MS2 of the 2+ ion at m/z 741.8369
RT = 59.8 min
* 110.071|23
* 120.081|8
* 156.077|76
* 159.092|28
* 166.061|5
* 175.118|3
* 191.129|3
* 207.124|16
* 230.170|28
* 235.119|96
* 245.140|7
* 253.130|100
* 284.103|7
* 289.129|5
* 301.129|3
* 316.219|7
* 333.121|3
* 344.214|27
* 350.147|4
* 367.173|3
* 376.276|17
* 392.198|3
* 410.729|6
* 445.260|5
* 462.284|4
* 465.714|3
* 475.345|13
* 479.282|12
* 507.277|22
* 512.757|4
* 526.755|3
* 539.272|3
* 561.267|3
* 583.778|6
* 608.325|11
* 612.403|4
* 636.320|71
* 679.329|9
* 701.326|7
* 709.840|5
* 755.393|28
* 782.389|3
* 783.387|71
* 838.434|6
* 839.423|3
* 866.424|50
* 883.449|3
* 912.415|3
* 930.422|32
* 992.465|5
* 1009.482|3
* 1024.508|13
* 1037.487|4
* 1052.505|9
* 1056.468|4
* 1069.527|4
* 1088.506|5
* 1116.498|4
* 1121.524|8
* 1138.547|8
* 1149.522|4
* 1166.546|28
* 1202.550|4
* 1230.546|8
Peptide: [+229.1629]-NYEFM[+15.9949]WNPH
Confidence: 99%
PTMs: a TMT 6/10/11-plex tag on the N-terminus and oxidation on M5
Molecular formula: C66[13C]4H92N15[15N]O18S
Precursor mass error: -0.6 ppm
Share of listed intensity explained: 79%
Bond coverage: 8 of 8
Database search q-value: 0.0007
From protein: Creatine kinase B-type (Ckb, Q04447)
Neutral mass: 1481.659 Da
Cleavage: one end was not made by the enzyme
Residues the ladder does not order: none
Fragment annotation:
m/z 110.07: imm H
m/z 120.08: imm F
m/z 156.08: y1
m/z 159.09: imm W
m/z 230.17: whole tag
m/z 235.12: y2-H2O
m/z 253.13: y2
m/z 301.13: internal WN
m/z 316.22: a1
m/z 344.21: b1
m/z 350.15: y3-NH3
m/z 367.17: y3
m/z 479.28: a2
m/z 507.28: b2
m/z 608.33: a3
m/z 636.32: b3
m/z 709.84: precursor-CH4SO^2+
m/z 755.39: a4
m/z 783.39: b4
m/z 866.42: b5-CH4SO
m/z 912.42: b5-H2O
m/z 930.42: b5
m/z 1052.51: b6-CH4SO
m/z 1088.51: a6
m/z 1116.50: b6
m/z 1166.55: b7-CH4SO
m/z 1202.55: a7
m/z 1230.55: b7

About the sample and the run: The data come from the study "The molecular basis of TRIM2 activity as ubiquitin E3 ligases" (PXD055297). Species listed for the study: Homo sapiens and Mus musculus. The proteins underwent trypsin digestion. The technique used to fragment the peptides was HCD.